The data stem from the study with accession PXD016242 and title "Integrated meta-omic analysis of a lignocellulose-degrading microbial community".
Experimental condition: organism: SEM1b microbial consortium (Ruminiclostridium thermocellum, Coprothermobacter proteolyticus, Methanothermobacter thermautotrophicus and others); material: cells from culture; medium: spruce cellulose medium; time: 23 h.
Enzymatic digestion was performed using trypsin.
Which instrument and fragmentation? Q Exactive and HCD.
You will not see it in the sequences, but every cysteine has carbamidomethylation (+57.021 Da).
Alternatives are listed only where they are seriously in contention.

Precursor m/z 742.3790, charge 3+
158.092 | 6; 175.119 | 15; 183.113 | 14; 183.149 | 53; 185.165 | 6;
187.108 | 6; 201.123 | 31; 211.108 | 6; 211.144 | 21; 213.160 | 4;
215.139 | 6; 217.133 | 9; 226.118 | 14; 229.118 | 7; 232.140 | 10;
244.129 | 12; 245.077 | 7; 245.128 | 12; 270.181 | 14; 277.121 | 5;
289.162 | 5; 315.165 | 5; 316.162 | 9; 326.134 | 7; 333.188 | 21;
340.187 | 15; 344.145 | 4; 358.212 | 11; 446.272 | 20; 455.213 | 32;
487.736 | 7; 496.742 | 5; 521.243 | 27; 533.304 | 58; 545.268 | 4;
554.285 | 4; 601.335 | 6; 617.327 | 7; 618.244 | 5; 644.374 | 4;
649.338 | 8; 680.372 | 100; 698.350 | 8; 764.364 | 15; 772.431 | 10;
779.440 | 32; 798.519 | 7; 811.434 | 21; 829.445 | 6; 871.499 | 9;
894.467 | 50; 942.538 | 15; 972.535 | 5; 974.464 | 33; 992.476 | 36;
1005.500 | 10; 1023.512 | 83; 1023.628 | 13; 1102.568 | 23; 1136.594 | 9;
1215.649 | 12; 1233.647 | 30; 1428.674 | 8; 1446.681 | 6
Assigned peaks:
175.119  y1 +R
232.140  y2 +G
333.188  y3 +T
446.272  y4 +I
533.304  y5 +S
680.372  y6 +F
779.440  y7 +V
894.467  y8 +D
1023.512  y9 +E
1136.594  y10 +I
1233.647  y11 +P
617.327  y11^2
229.118  b2 +EV
344.145  b3 +D
829.445  b7
992.476  b8 +M[+31.9898]
496.742  b8^2
545.268  b9^2 +P
1446.681  b12 +IED
158.092  y1-NH3
316.162  y3-NH3
1005.500  y9-H2O
211.108  b2-H2O
326.134  b3-H2O
455.213  b4-NH3
698.350  b6-H2O
811.434  b7-H2O
974.464  b8-H2O
487.736  b8-H2O^2
1428.674  b12-H2O
201.123  a2
183.149  internal PI-CO
211.144  internal PI
215.139  internal IT
217.133  internal PF-CO
244.129  internal DK
245.077  internal ED
245.128  internal PF
277.121  internal LM[+31.9898]
340.187  internal PIE
358.212  internal PFL
521.243  internal PFLM[+31.9898]
554.285  internal PIEDV
Best hit: EVDKPFLM[+31.9898]PIEDVFSITGR
Probability: 90%
PTMs: dioxidation on M8
Formula: C100H157N23O32S
Intensity explained: 81%
Bond coverage: 14 of 18
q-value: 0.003
Protein: Elongation factor Tu (tuf, B5Y989)
Location: 216-234
Organism: Coprothermobacter proteolyticus
Observed mass: 2224.115 Da
Stretches of unproven order: E1-V2, K4-L7